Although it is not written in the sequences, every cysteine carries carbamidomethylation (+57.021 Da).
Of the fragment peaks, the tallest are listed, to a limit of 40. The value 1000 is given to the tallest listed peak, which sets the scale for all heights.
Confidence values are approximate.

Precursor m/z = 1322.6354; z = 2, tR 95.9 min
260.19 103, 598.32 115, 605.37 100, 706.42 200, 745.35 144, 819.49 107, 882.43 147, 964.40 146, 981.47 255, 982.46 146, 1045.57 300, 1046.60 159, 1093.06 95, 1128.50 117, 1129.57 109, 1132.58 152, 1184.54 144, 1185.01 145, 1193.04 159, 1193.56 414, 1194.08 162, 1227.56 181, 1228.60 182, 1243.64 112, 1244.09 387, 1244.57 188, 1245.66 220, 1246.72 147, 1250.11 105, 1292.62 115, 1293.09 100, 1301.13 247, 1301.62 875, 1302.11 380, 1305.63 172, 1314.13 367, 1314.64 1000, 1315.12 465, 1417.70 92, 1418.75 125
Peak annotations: 605.37 = y5; 706.42 = y6 +T; 819.49 = y7 +I; 1045.57 = y9 +PE; 1132.58 = y10 +S; 1245.66 = y11 +L; 1417.70 = y13 +GD; 1244.09 = y22^2; 598.32 = b5; 745.35 = b6 +F; 882.43 = b7 +H; 981.47 = b8 +V; 1128.50 = b9 +F; 1227.56 = b10 +V; 1228.60 = y11-17; 964.40 = b8-17; 260.19 = y2 or b2; 1193.04 = y21^2 or b21^2; 982.46 = b8 isotope; 1046.60 = y9 isotope; 1246.72 = y11 isotope
Shortlist:
1. (carb)-DTSNHFHVFVGDLSPEITTEDIK (35%)

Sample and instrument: organism=Homo sapiens. The peptides result from digestion with trypsin. Mass spectrometer Orbitrap Fusion Lumos, fragmentation HCD. Fragments were measured at unit resolution, so match them within 0.5 m/z.